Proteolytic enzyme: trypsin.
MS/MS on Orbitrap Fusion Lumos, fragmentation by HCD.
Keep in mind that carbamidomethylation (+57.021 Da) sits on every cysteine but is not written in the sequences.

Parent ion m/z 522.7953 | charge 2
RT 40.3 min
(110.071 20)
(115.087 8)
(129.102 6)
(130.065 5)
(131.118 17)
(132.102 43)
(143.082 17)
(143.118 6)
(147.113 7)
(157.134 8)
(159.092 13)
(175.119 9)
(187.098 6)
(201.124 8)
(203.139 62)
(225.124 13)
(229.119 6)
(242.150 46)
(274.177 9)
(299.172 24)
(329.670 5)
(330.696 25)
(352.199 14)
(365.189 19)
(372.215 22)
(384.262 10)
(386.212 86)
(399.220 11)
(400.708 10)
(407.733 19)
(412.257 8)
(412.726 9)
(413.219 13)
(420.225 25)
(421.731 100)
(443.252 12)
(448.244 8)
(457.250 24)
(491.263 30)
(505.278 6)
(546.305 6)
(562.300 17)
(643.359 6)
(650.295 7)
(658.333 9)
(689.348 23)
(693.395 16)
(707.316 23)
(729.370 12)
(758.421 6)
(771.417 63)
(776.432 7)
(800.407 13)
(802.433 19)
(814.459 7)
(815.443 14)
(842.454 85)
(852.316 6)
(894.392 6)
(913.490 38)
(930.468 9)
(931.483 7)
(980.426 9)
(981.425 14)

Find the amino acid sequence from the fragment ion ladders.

Taking the precursor at m/z 522.7953 with its charge of 2+, we get a neutral mass of 1043.576 Da.

We read the y series from the C-terminus, starting from water plus a proton (19.018):
y1 132.102: +113.084 = L/I
y2 203.139: +71.037 = A
y3 274.177: +71.038 = A
y 693.395: +419.218 = a stretch of undetermined residues
Subtracting the last y ion from MH+: 351.19 = a stretch of undetermined residues

b ladder, read from the N-terminal end, beginning with a proton (1.007):
b 352.199: +351.192 = a stretch of undetermined residues
b 546.305: +194.106 = a mass that would fit P + P
b 643.359: +97.054 = P
b 771.417: +128.058 = Q
b 842.454: +71.037 = A
b 913.490: +71.036 = A
MH+ minus water minus the last b ion: 113.08 = L/I

Result: {351.192}{194.106}PQAAL, incomplete where a mass is shown. Any L could be I.

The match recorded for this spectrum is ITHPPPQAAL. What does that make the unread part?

ITH weighs 351.191, for the gap of 351.192.
PP weighs 194.106, for the gap of 194.106.
Its calculated mass is 1043.576 Da, and the precursor gives 1043.576.

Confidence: confident, 99%
Labelled peaks: 132.102 y1; 203.139 y2; 274.177 y3; 693.395 y7; 352.199 b3; 546.305 b5; 643.359 b6; 771.417 b7; 386.212 b7 2+; 842.454 b8; 421.731 b8 2+; 913.490 b9; 457.250 b9 2+; 412.726 b8-H2O 2+; 413.219 b8-NH3 2+; 448.244 b9-H2O 2+; 814.459 a8; 115.087 int. AA-CO; 143.082 int. AA; 420.225 int. PPPQ; 491.263 int. PPPQA; 562.300 int. PPPQAA; 110.071 immonium H